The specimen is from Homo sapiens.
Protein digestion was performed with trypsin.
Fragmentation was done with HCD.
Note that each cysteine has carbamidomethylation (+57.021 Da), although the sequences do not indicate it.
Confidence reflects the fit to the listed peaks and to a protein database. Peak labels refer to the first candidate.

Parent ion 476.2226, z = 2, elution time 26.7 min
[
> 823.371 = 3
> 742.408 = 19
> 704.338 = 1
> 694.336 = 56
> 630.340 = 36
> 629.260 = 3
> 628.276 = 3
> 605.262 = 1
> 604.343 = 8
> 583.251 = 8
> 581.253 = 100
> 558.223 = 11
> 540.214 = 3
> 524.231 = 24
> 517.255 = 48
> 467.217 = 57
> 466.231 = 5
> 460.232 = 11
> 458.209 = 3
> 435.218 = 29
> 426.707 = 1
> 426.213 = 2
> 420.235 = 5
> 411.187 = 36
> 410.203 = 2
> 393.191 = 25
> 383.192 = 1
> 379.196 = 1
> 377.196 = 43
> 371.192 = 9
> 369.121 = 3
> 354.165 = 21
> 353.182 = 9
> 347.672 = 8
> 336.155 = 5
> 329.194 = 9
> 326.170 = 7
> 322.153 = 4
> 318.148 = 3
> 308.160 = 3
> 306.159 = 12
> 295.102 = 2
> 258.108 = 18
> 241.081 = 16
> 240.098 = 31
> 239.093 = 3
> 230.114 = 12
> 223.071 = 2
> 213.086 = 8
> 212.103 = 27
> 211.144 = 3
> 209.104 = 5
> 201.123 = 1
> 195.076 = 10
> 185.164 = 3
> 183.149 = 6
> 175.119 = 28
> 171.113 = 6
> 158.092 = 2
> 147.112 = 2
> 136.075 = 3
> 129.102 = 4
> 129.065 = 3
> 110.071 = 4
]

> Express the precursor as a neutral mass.
950.431 Da, the result of (m/z minus 1.00728) times 2.

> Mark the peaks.
175.119 y1, 306.159 y2, 377.196 y3, 524.231 y4, 581.253 y5, 694.336 y6, 347.672 y6^2, 823.371 y7, 258.108 b2, 371.192 b3, 158.092 y1-NH3, 460.232 y4-CH4SO, 517.255 y5-CH4SO, 630.340 y6-CH4SO, 240.098 b2-H2O, 241.081 b2-NH3, 353.182 b3-H2O, 354.165 b3-NH3, 410.203 b4-H2O, 411.187 b4-NH3, 558.223 b5-NH3, 628.276 b6-H2O, 629.260 b6-NH3, 230.114 a2, 467.217 precursor-H2O^2, 171.113 internal-LG, 318.148 internal-LGM[Oxidation]

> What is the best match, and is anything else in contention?
QELGM[Oxidation]AMR - near certain

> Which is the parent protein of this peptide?
Calcium-binding protein 8 (CALN1, Q9BXU9), residues 101 to 108.

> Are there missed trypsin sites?
It has none.

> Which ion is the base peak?
Identity of m/z 581.253: y5 - the last 5 residues (GMAMR), charge 1+.

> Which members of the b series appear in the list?
b2 and b3.